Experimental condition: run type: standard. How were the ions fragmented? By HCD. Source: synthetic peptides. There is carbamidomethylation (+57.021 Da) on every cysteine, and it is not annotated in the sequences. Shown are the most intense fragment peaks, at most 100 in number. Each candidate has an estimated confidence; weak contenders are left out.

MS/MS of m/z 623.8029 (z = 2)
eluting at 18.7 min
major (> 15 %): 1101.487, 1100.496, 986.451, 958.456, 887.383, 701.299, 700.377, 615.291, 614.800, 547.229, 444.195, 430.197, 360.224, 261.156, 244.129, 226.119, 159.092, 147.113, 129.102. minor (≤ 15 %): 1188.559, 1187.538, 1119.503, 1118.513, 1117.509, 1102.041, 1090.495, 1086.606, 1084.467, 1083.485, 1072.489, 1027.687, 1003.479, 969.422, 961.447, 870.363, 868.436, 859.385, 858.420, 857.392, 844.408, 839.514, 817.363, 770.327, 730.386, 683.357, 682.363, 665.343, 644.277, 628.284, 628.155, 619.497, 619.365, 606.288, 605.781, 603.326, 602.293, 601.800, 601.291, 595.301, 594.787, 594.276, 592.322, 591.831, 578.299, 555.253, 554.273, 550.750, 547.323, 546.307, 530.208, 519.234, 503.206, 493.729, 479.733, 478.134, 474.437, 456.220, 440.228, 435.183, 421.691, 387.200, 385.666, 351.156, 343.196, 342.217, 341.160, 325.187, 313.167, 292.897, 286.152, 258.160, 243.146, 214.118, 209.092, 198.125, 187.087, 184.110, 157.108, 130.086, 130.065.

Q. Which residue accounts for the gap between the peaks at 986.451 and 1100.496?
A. Difference 114.045, in line with asparagine (N) (residue mass 114.043).

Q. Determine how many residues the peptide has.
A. Residues: 10.

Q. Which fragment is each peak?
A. {"y1": 147.11, "y2": 261.16, "y3": 360.22, "y4": 546.31, "y5": 603.33, "y6": 700.38, "y8": 961.45, "y9": 1090.50, "b2": 286.15, "b3": 387.20, "b4": 547.23, "b5": 644.28, "b6": 701.30, "b6++": 351.16, "b7": 887.38, "b7++": 444.20, "b8": 986.45, "b8++": 493.73, "b9": 1100.50, "b9++": 550.75, "y1-H2O": 129.10, "y1-NH3": 130.09, "y2-H2O": 243.15, "y2-NH3": 244.13, "y3-NH3": 343.20, "y6-NH3": 683.36, "y9-H2O": 1072.49, "b4-NH3": 530.21, "b7-NH3": 870.36, "b8-NH3": 969.42, "a4": 519.23, "a7": 859.39, "a8": 958.46, "prec-H2O++": 614.80, "prec-NH3++": 615.29, "internal-VN": 214.12, "internal-PGW": 341.16, "internal-PGWV": 440.23, "internal-PGWVN": 554.27, "imm. W": 159.09}

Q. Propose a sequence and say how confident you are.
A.
1. RETCPGWVNK (confident)

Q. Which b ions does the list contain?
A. b2, b3, b4, b5, b6, b7, b8 and b9.

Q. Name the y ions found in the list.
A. y1, y2, y3, y4, y5, y6, y8 and y9.

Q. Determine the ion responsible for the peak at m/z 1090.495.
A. The identity of the m/z 1090.495 peak is y9: the last 9 residues (ETCPGWVNK), charge 1+.